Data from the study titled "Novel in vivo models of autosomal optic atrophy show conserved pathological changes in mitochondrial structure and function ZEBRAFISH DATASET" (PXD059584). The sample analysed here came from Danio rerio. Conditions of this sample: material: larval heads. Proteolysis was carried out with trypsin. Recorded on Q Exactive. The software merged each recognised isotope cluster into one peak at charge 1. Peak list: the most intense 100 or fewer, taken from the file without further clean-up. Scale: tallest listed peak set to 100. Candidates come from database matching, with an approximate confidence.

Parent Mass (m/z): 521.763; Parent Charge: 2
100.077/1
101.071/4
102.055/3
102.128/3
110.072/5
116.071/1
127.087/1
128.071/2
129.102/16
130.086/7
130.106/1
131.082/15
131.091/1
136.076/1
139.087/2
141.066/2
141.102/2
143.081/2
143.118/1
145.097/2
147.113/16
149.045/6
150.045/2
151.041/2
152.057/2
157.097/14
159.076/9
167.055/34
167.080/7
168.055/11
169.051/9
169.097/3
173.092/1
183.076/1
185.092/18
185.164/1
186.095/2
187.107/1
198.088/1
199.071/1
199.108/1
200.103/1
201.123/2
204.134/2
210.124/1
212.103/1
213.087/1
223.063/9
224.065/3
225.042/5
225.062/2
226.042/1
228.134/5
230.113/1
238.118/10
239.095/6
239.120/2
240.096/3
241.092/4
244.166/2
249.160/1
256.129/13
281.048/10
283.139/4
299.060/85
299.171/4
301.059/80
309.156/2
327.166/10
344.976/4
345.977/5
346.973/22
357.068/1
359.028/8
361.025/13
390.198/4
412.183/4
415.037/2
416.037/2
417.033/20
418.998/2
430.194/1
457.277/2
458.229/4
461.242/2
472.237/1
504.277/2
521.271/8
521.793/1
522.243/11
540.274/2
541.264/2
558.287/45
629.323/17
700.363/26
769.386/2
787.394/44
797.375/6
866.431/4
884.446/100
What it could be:
- SAPSAAPANEK (confident)
Mods: none; Chemical formula: C43H71N13O17; Explained intensity: 43%; Bond coverage: 7 of 10; From protein: Brain acid soluble protein 1 homolog (basp1, Q1RM09); Residues: 126-136; Taxon: Danio rerio; Residues whose order the peaks leave open: S1-A2, P7-A8, N9-E10
Interpreted peaks: 884.446 (y(9)), 558.287 (y(5)), 787.394 (y(8)), 700.363 (y(7)), 629.323 (y(6)), 147.113 (y(1)), 129.102 (y(1)-H2O), 131.082 (a(2)), 256.129 (b(3)), 327.166 (int APSA), 238.118 (b(3)-H2O), 159.076 (b(2)), 130.086 (y(1)-NH3), 228.134 (a(3)), 866.431 (y(9)-H2O), 390.198 (y(3)), 412.183 (int PANE), 283.139 (int PAN), 102.055 (imm(E)), 769.386 (y(8)-H2O), 541.264 (y(5)-NH3), 540.274 (y(5)-H2O), 141.066 (b(2)-H2O), 239.120 (b(3)-H2O isotope), 230.113 (int SAA), 212.103 (int SAA-H2O), 130.106 (y(1)-H2O isotope), 131.091 (y(1)-NH3 isotope)